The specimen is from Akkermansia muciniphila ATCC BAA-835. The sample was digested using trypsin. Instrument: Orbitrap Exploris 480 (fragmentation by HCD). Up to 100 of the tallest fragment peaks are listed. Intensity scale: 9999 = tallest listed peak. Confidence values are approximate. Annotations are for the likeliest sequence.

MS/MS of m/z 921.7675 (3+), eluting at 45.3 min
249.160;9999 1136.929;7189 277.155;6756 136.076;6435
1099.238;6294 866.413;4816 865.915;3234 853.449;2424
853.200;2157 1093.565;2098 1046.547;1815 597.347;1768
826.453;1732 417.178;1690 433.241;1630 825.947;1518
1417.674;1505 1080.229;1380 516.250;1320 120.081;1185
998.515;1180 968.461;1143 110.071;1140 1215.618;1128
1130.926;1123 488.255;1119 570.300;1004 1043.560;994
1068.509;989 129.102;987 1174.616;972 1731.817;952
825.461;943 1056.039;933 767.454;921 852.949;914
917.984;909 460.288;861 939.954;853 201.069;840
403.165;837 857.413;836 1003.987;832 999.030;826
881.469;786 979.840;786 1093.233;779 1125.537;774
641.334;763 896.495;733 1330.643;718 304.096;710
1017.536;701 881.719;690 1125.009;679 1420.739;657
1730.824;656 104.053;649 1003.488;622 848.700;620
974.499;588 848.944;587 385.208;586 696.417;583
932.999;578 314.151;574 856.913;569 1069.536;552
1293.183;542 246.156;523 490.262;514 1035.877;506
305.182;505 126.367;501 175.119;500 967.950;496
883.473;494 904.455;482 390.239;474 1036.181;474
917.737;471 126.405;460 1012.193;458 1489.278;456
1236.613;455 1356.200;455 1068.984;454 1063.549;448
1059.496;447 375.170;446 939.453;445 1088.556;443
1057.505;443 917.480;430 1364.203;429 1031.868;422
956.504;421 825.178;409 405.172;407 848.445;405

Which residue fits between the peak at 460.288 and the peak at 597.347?
The residue mass of histidine (H) is 137.059, which matches the gap of 137.059.

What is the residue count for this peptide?
The peptide has 26 residues.

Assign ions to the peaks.
104.053 is Imm-M; 110.071 is Imm-H; 120.081 is Imm-F; 175.119 is y1; 246.156 is y2; 417.178 is b4; 460.288 is y4; 488.255 is a5; 516.250 is b5; 597.347 is y5; 696.417 is y6; 767.454 is y7; 856.913 is y16-H2O++; 857.413 is y16-H2O++ isotope; 865.915 is y16++; 866.413 is y16++ isotope; 896.495 is y8; 939.453 is y17++; 939.954 is y17++ isotope; 967.950 is y18++; 1003.488 is y19++; 1003.987 is y19++ isotope; 1043.560 is y9; 1059.496 is y20-NH3++; 1215.618 is y11; 1330.643 is y12; 1417.674 is y13; 1730.824 is y16; 1731.817 is y16 isotope

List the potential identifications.
LGMDVIEAGFPCISDGDFEAVHTIAR (high, 90%)

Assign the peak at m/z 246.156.
The ion y2 accounts for m/z 246.156: the last 2 residues (AR), charge 1+.